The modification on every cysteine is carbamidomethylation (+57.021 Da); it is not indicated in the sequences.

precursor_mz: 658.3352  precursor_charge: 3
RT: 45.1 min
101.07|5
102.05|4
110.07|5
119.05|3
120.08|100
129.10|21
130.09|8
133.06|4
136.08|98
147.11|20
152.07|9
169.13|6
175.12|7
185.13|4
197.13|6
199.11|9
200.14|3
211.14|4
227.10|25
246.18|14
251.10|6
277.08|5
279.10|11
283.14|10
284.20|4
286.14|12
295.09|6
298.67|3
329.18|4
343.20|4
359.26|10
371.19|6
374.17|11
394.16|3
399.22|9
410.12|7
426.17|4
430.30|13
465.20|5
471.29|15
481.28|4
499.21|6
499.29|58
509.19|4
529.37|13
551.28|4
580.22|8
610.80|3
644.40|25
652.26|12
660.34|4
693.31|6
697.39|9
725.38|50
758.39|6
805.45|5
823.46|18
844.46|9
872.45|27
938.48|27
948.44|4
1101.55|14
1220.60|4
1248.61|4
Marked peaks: none made
Putative IDs: unknown
Measured neutral mass: 1971.984 Da

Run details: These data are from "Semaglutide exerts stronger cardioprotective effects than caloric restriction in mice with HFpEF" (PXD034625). The biological material was derived from Mus musculus. Sample conditions: material: blood plasma. Digestion was done with trypsin. Dissociation method: HCD.